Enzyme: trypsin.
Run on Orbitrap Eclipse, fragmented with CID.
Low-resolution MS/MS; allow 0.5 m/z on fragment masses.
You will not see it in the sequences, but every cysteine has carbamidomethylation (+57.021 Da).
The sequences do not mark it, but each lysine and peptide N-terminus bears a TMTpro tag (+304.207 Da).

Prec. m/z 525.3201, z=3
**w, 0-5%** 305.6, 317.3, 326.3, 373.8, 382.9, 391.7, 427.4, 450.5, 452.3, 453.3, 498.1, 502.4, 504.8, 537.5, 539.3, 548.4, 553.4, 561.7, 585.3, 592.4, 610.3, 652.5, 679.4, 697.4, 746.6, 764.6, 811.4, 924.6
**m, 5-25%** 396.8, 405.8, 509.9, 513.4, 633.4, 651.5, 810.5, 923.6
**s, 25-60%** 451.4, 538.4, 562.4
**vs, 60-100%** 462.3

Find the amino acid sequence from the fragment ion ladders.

Converting the precursor at m/z 525.3201 (3+) to neutral mass gives 1572.938 Da.

Stepping through the y ions from the C-terminus, beginning from water plus a proton (19.018):
y1 451.4: +432.4 = K(+304.21)
y2 538.4: +87.0 = S
y3 651.5: +113.1 = L/I
y4 764.6: +113.1 = L/I
Delta mass, final y ion to intact peptide (MH+): 809.3 = residues not identified by this step

From the N-terminus, the b series, with one proton (1.007) as its origin:
b1 452.3: +451.3 = a gap consistent with F, or M(+15.99), after taking off the terminal +304.21
b2 539.3: +87.0 = S
b3 610.3: +71.0 = A
b4 697.4: +87.1 = S
b5 810.5: +113.1 = L/I
b6 923.6: +113.1 = L/I
How far from the last b ion to MH+ minus water? 632.3 = residues not identified by this step

The steps fix <451.3>SASLLLSK, where a mass stands for residues that they leave open. L = Leu or Ile.

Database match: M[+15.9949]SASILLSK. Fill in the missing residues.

The gap of 451.3 is [+304.2071]-M[+15.9949], calculated 451.243.
Whole peptide: calculated 1572.941 Da, measured 1572.938.

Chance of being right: 99%
Peak annotations: 326.3 is y3++, 373.8 is y4-H2O++, 382.9 is y4++, 396.8 is b5-H2O++, 405.8 is b5++, 451.4 is y1+, 452.3 is b1+, 453.3 is b1+ 13C, 462.3 is b6++, 538.4 is y2+, 539.3 is b2+, 610.3 is b3+, 633.4 is y3-H2O+, 651.5 is y3+, 652.5 is y3+ 13C, 697.4 is b4+, 764.6 is y4+, 810.5 is b5+, 811.4 is b5+ 13C, 923.6 is b6+, 924.6 is b6+ 13C